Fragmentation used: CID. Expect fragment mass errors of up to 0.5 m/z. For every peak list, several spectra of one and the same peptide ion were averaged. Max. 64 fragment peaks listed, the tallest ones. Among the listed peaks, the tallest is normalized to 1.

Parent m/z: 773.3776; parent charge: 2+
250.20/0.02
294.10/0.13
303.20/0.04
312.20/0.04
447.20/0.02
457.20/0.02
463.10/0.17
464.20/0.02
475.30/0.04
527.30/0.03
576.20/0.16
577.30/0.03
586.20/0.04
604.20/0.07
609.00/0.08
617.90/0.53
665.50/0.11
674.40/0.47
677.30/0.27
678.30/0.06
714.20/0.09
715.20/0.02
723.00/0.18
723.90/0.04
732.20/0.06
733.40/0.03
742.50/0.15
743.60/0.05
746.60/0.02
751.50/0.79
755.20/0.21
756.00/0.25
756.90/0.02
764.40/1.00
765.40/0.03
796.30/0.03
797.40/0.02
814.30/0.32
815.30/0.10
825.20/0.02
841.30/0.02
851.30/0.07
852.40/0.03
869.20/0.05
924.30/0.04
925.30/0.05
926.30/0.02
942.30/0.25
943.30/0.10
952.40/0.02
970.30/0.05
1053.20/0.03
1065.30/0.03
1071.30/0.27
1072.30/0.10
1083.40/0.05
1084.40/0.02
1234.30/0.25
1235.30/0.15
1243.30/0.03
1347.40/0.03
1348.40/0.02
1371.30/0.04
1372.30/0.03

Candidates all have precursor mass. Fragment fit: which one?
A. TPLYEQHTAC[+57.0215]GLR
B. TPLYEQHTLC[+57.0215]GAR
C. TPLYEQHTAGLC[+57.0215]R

B
In terms of matched b and y ions, the counts are 17 for A, 21 for B and 17 for C.

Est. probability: 0.99
Annotated peaks: 764.40 [precursor-H2O 2+] | 617.90 [y10 2+] | 674.40 [y11 2+] | 814.30 [y7] | 677.30 [y6] | 1071.30 [y9] | 1234.30 [y10] | 942.30 [y8] | 723.00 [y12 2+] | 463.10 [y4] | 576.20 [y5] | 1235.30 [y10 M+1] | 294.10 [b3-H2O] | 665.50 [y11-H2O 2+] | 1072.30 [y9 M+1] | 815.30 [y7 M+1] | 943.30 [y8 M+1] | 851.30 [b7-H2O] | 604.20 [b5] | 732.20 [b6] | 678.30 [y6 M+1] | 869.20 [b7] | 1083.40 [b9] | 925.30 [y8-NH3] | 970.30 [b8] | 586.20 [b5-H2O] | 312.20 [b3] | 303.20 [y3] | 924.30 [y8-H2O] | 475.30 [b4] | 796.30 [y7-H2O] | 577.30 [y5 M+1] | 926.30 [y8-NH3 M+1] | 447.20 [a4] | 841.30 [a7] | 464.20 [y4 M+1] | 1084.40 [b9 M+1] | 457.20 [b4-H2O] | 952.40 [b8-H2O]